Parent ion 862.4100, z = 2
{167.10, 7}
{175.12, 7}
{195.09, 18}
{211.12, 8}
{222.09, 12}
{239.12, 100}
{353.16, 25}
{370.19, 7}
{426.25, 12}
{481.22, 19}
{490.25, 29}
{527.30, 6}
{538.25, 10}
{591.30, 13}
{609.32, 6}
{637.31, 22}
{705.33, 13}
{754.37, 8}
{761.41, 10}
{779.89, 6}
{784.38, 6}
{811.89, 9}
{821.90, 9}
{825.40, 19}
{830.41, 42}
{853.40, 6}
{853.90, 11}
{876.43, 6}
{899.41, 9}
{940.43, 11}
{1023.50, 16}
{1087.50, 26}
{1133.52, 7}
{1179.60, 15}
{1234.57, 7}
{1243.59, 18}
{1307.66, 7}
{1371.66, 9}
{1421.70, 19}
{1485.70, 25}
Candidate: THNQGVFDAYTPAM[Oxidation]R (0.99)
PTMs: oxidation on M14 | Mass error: +15.7 ppm | Intensity explained: 89% | Cleavages seen: 12 of 14 | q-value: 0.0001 | Residues whose order the peaks leave open: P12-M14
Fragment assignments:
{167.10, 7} "?"
{175.12, 7} "y1"
{195.09, 18} "?"
{211.12, 8} "a2"
{222.09, 12} "?"
{239.12, 100} "b2"
{353.16, 25} "b3"
{370.19, 7} "?"
{426.25, 12} "y4-CH4SO"
{481.22, 19} "b4"
{490.25, 29} "y4"
{527.30, 6} "y5-CH4SO"
{538.25, 10} "b5"
{591.30, 13} "y5"
{609.32, 6} "a6"
{637.31, 22} "b6"
{705.33, 13} "?"
{754.37, 8} "y6"
{761.41, 10} "y7-CH4SO"
{779.89, 6} "y14-CH4SO²⁺"
{784.38, 6} "b7"
{811.89, 9} "y14²⁺"
{821.90, 9} "?"
{825.40, 19} "y7"
{830.41, 42} "p-CH4SO²⁺"
{853.40, 6} "p-H2O²⁺"
{853.90, 11} "p-NH3²⁺"
{876.43, 6} "y8-CH4SO"
{899.41, 9} "b8"
{940.43, 11} "y8"
{1023.50, 16} "y9-CH4SO"
{1087.50, 26} "y9"
{1133.52, 7} "b10"
{1179.60, 15} "y11-CH4SO"
{1234.57, 7} "b11"
{1243.59, 18} "y11"
{1307.66, 7} "y12-CH4SO"
{1371.66, 9} "y12"
{1421.70, 19} "y13-CH4SO"
{1485.70, 25} "y13"

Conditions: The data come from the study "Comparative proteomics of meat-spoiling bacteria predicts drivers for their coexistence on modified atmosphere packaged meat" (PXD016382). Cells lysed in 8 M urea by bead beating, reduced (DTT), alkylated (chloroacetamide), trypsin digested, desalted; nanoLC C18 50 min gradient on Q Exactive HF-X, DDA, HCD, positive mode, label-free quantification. Conditions of this sample: material: bacterial cells; medium: meat simulation medium; time: exponential growth phase. The proteins underwent trypsin digestion. Note that the data were acquired on Q Exactive HF-X with HCD fragmentation.